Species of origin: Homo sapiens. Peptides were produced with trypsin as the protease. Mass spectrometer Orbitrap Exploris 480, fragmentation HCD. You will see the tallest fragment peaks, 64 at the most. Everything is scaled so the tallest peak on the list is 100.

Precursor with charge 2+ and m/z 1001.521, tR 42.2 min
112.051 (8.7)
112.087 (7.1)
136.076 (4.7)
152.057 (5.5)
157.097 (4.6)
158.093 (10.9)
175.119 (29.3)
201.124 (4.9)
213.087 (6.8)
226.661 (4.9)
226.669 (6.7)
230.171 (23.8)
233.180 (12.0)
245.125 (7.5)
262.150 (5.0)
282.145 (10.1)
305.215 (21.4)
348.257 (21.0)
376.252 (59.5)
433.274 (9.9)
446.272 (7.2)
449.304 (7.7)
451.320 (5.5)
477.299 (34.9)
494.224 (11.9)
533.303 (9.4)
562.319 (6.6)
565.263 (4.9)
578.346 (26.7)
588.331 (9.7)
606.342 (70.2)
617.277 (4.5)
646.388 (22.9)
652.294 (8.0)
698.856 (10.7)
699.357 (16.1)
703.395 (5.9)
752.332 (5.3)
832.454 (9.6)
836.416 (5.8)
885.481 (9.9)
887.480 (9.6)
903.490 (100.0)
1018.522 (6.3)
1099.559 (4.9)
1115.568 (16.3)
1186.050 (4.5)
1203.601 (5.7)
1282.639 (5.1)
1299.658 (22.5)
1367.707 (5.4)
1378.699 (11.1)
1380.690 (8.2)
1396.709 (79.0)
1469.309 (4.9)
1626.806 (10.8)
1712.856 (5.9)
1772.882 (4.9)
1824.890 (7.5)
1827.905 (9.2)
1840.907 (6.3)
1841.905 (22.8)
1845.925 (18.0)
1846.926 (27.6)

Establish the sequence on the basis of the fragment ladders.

The precursor appears at m/z 1001.521 with charge 2+; its neutral mass is 2001.027 Da.

y series, read from the C-terminus, beginning at water plus a proton (19.018):
y1 175.119: +156.101 = R
y2 262.150: +87.031 = S
y4 446.272: +184.122 = a mass that would fit A + L/I
y5 533.303: +87.031 = S
y6 646.388: +113.085 = L/I
y(n) 832.454: +186.066 = a mass that would fit W, or A + D, or E + G
y(n) 903.490: +71.036 = A
y(n) 1018.522: +115.032 = D
y(n) 1115.568: +97.046 = P
y(n) 1299.658: +184.090 = a mass that would fit P + S
y(n) 1396.709: +97.051 = P
y(n) 1626.806: +230.097 = a mass that would fit E + T, or M + V
From the last y ion up to MH+: 375.23 = A with the terminal +304.21

b ladder, read from the N-terminal end, beginning with a proton (1.007):
b1 376.252: +375.245 = A with the terminal +304.21
b2 477.299: +101.047 = T
b3 606.342: +129.043 = E
b4 703.395: +97.053 = P
b6 887.480: +184.085 = a mass that would fit P + S
b8 1099.559: +212.079 = a mass that would fit D + P

Putting the steps together: (+304.21)-ATEP(184.085 Da)PDA(186.066 Da)LS(184.122 Da)SR. This is not a full sequence. Each L may be isoleucine.

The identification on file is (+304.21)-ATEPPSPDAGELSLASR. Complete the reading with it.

Gap 184.085 -> PS (184.085)
Gap 186.066 -> GE (186.064)
Gap 184.122 -> LA (184.121)
The peptide's calculated mass is 2001.034 Da.

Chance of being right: 0.99
Peak labels: imm(R-NH3) = 112.087 | y(1)-NH3+ = 158.093 | y(1)+ = 175.119 | int LS = 201.124 | int PD = 213.087 | y(2)-NH3+ = 245.125 | y(2)+ = 262.150 | int PPS = 282.145 | cleaved tag = 305.215 | a(1)+ = 348.257 | b(1)+ = 376.252 | y(4)+ = 446.272 | a(2)+ = 449.304 | b(2)+ = 477.299 | int PPSPD = 494.224 | y(5)+ = 533.303 | int PPSPDA = 565.263 | a(3)+ = 578.346 | b(3)-H2O+ = 588.331 | b(3)+ = 606.342 | y(6)+ = 646.388 | y(14)++ = 698.856 | y(14)++ isotope = 699.357 | b(4)+ = 703.395 | y(8)+ = 832.454 | y(9)-H2O+ = 885.481 | b(6)+ = 887.480 | y(9)+ = 903.490 | y(10)+ = 1018.522 | b(8)+ = 1099.559 | y(11)+ = 1115.568 | y(13)-NH3+ = 1282.639 | y(13)+ = 1299.658 | y(14)-H2O+ = 1378.699 | y(14)+ = 1396.709 | y(16)+ = 1626.806